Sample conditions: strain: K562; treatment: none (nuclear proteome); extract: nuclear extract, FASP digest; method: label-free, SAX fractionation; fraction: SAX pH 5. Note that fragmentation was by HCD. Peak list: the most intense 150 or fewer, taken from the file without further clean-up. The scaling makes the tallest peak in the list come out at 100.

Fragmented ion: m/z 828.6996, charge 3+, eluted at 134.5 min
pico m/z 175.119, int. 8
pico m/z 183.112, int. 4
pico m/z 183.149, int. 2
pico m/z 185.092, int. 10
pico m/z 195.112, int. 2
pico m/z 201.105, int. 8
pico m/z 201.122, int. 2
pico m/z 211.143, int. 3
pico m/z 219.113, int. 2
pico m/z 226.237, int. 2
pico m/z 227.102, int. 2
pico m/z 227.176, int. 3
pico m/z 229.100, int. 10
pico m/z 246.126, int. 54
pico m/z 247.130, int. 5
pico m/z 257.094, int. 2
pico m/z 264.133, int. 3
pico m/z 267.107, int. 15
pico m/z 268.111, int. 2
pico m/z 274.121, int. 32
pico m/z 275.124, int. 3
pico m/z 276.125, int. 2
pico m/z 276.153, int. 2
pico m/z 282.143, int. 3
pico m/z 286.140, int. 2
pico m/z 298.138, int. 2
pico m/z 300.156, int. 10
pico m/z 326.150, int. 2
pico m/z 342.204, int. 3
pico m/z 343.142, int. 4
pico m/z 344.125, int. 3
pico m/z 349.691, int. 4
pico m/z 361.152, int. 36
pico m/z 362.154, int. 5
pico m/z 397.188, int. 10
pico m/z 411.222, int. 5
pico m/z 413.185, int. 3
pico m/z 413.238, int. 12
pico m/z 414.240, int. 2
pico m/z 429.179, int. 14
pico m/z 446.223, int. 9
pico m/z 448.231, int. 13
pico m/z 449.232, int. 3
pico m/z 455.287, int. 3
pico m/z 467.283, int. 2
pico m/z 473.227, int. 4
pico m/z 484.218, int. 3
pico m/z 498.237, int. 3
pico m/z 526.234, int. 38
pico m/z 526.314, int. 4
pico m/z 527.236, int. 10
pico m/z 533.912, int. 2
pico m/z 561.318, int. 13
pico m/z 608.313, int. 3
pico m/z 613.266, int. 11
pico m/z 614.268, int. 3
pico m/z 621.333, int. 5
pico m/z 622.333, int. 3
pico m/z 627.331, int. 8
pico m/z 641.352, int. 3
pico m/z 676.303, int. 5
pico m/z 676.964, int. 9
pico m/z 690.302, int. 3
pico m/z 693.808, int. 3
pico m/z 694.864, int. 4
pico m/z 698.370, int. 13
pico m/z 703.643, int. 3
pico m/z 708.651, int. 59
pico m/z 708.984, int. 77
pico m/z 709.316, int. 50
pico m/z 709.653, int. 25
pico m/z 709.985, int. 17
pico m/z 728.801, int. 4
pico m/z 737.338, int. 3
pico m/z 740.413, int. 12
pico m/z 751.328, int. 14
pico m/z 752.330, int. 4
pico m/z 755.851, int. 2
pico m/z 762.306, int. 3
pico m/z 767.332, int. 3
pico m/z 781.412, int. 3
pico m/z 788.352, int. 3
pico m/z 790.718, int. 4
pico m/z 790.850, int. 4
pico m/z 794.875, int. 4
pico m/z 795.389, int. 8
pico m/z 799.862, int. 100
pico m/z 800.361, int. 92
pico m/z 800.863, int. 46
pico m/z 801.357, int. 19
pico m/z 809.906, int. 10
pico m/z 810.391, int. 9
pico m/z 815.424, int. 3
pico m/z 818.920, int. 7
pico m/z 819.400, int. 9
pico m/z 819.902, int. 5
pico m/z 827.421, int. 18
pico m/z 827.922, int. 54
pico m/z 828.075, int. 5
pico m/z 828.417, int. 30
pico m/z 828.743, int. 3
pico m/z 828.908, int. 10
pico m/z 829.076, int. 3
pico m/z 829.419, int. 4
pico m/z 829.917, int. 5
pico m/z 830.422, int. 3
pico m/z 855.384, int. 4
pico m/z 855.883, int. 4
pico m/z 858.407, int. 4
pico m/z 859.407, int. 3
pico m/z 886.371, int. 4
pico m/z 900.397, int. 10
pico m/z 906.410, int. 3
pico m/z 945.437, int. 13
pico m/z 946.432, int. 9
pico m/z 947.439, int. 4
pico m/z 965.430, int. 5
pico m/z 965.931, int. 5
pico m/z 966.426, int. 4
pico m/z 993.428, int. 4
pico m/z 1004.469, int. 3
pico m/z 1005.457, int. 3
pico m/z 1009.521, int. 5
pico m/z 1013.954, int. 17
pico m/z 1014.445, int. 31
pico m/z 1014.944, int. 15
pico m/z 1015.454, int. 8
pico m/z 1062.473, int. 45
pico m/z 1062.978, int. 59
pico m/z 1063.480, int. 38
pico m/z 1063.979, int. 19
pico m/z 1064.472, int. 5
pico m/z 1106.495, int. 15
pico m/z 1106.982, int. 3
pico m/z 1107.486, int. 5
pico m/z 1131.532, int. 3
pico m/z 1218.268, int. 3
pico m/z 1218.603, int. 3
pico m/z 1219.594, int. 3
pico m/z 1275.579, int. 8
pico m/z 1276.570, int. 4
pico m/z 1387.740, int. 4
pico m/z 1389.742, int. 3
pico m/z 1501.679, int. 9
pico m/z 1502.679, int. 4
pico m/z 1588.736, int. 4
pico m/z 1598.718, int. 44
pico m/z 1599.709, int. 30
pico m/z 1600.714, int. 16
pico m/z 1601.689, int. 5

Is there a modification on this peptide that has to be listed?
Yes; carbamidomethylation on C1, carbamidomethylation on C16 and carbamidomethylation on C19.

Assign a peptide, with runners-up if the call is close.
{"C[+57.0215]LSPPMAEPPEGSWSC[+57.0215]HLC[+57.0215]LR": "near certain"}

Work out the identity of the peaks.
y1: 175.119
y3: 448.231
y4: 561.318
y5: 698.370
y5^2+: 349.691
y6: 858.407
y7: 945.437
y7^2+: 473.227
y8: 1131.532
y10: 1275.579
y12: 1501.679
y12^2+: 751.328
y13: 1598.718
y13^2+: 799.862
y16^2+: 965.430
y17^2+: 1013.954
y18^2+: 1062.473
y18^3+: 708.651
b2: 274.121
b3: 361.152
b8: 886.371
y11-18^2+: 693.808
y13-18^2+: 790.850
y14-18^2+: 855.384
b3-18: 343.142
a2: 246.126
int(LS-18): 183.112
int(SP): 185.092
int(PP): 195.112
int(PM-28): 201.105
int(LS): 201.122
int(EP): 227.102
int(PM): 229.100
int(SPP-18): 264.133
int(SPP): 282.143
int(AEP): 298.138
int(PPM): 326.150
int(PPMA): 397.188
int(SPPM): 413.185
int(PMAE): 429.179
int(PPMAE): 526.234
a2 13C: 247.130
b2 13C: 275.124
b3 13C: 362.154
y3 13C: 449.232
int(PPMAE) 13C: 527.236
y18^3+ 13C: 708.984
y18^3+ 13C2: 709.316
y18^3+ 13C3: 709.653
y13^2+ 13C: 800.361
y13^2+ 13C2: 800.863
y14-18^2+ 13C: 855.883
y6 13C: 859.407
y16^2+ 13C: 965.931
y16^2+ 13C2: 966.426
y18^2+ 13C: 1062.978
y18^2+ 13C2: 1063.480
y18^2+ 13C3: 1063.979
y12 13C: 1502.679
y13 13C: 1599.709
y13 13C2: 1600.714